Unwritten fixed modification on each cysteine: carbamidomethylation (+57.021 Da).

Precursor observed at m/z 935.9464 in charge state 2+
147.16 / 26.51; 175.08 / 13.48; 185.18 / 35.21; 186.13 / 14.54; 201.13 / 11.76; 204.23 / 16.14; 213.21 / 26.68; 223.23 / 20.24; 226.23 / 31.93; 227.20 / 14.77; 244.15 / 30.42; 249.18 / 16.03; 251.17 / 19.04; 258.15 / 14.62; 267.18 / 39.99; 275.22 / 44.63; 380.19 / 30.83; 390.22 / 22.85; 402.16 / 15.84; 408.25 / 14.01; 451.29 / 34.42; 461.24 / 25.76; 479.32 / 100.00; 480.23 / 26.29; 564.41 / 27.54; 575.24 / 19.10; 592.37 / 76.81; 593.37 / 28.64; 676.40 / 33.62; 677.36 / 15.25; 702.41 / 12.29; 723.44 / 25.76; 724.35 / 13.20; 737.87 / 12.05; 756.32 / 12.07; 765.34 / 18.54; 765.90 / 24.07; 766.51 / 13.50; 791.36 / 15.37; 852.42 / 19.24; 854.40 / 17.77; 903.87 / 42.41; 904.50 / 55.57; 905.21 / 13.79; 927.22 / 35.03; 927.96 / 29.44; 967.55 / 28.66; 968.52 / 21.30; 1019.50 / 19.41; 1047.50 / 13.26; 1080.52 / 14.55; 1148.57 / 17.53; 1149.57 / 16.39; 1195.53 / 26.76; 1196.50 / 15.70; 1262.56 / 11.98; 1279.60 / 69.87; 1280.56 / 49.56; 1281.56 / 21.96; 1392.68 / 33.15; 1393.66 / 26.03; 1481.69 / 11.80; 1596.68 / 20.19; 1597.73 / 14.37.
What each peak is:
m/z 147.16: y1 +Q
m/z 275.22: y2 +K
m/z 390.22: y3 +D
m/z 575.24: y5 +NA
m/z 676.40: y6 +T
m/z 791.36: y7 +D
m/z 904.50: y8 +L
m/z 1019.50: y9 +D
m/z 1148.57: y10 +E
m/z 1279.60: y11 +M
m/z 1392.68: y12 +I
m/z 765.34: y13^2+ +H
m/z 213.21: b2 +VI
m/z 479.32: b4 +EH
m/z 592.37: b5 +I
m/z 723.44: b6 +M
m/z 852.42: b7 +E
m/z 967.55: b8 +D
m/z 1080.52: b9 +L
m/z 1195.53: b10 +D
m/z 1481.69: b13 +TNA
m/z 1596.68: b14 +D
m/z 258.15: y2-NH3
m/z 1262.56: y11-NH3
m/z 185.18: a2
m/z 451.29: a4
m/z 564.41: a5
m/z 461.24: y4 or b4-H2O
m/z 927.22: parent-H2O^2+
m/z 480.23: b4 iso1
m/z 593.37: b5 iso1
m/z 677.36: y6 iso1
m/z 724.35: b6 iso1
m/z 968.52: b8 iso1
m/z 1196.50: b10 iso1
m/z 1280.56: y11 iso1
m/z 1597.73: b14 iso1
Match: VIEHIMEDLDTNADKQ, probability 99%
Modified residues: none
Molecular formula: C78H127N21O30S
Error: +0.2 ppm
Cleavages seen: 13 of 15
Observed mass: 1869.878 Da

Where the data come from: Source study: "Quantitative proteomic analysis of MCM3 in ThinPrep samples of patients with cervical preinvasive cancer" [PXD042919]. The sample is from Homo sapiens. Sample conditions: material: cervical cytology cells (ThinPrep liquid-based sample); method: Orbitrap Fusion Lumos, DDA. Enzymatic digestion was performed using trypsin. Fragment tolerance: 0.5 m/z.